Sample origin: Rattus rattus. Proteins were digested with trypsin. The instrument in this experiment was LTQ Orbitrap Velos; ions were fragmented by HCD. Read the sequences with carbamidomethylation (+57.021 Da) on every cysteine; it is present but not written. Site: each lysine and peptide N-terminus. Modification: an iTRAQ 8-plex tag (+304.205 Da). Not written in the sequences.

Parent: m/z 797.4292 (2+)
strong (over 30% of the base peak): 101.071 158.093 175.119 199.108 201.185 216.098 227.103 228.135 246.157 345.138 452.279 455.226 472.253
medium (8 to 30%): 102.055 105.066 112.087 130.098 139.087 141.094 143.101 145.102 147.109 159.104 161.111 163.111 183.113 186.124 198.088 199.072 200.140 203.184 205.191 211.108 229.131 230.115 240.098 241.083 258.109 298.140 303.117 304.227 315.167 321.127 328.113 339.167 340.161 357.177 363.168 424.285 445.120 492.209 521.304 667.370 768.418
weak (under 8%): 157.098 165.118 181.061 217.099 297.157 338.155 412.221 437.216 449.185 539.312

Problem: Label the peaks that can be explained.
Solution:
m/z 175.119: y1
m/z 246.157: y2
m/z 472.253: y4
m/z 452.279: b1
m/z 539.312: b2
m/z 667.370: b3
m/z 158.093: y1-NH3
m/z 229.131: y2-NH3
m/z 455.226: y4-NH3
m/z 521.304: b2-H2O
m/z 424.285: a1
m/z 298.140: internal PEA
m/z 339.167: internal QEV-H2O
m/z 345.138: internal SQE
m/z 357.177: internal QEV
m/z 101.071: immonium Q
m/z 102.055: immonium E
m/z 112.087: immonium R-NH3

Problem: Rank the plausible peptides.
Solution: FSQEVQVPEAR, 0.99

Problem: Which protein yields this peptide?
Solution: ribonucleoside-diphosphate reductase (Rrm2b, D4ADQ1, Rattus norvegicus), residues 111 to 121.